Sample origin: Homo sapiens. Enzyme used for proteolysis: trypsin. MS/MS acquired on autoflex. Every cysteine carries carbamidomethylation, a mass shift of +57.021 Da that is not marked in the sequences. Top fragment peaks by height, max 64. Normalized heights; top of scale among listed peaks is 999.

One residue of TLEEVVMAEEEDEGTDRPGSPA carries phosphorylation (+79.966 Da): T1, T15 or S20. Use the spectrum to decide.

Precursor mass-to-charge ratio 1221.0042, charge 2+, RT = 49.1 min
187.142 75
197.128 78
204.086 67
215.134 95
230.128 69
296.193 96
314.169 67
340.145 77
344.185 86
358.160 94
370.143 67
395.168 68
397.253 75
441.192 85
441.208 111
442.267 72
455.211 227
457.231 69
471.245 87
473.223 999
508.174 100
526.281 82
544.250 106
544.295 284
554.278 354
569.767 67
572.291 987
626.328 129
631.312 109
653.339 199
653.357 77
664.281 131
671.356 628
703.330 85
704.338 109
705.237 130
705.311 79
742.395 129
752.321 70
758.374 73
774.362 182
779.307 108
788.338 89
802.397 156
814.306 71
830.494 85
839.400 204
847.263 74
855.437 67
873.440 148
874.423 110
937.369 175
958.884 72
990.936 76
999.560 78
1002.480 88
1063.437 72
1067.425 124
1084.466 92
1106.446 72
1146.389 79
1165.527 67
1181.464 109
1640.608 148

With the modification on S20 there is a fit to y(5) at 508.174, y(6) at 664.281 and y(7) at 779.307; with it on T15 there is not. The assignment to S20 agrees with b(4) at 473.223, b(5) at 572.291 and b(6) at 671.356, while the assignment to T1 does not. S20 bears the modification, and the peptide is TLEEVVMAEEEDEGTDRPGS[Phospho]PA.

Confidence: 0.99
Peak annotations: 508.174 -> y(5), 664.281 -> y(6), 779.307 -> y(7), 937.369 -> y(9), 1181.464 -> y(11), 344.185 -> b(3), 473.223 -> b(4), 572.291 -> b(5), 671.356 -> b(6), 802.397 -> b(7), 873.440 -> b(8), 1002.480 -> b(9), 839.400 -> y(9)-H3PO4, 197.128 -> b(2)-H2O, 455.211 -> b(4)-H2O, 554.278 -> b(5)-H2O, 653.357 -> b(6)-H2O, 855.437 -> b(8)-H2O, 187.142 -> a(2), 544.295 -> a(5), 358.160 -> int. EEV, 457.231 -> int. EEVV, 471.245 -> int. LEEV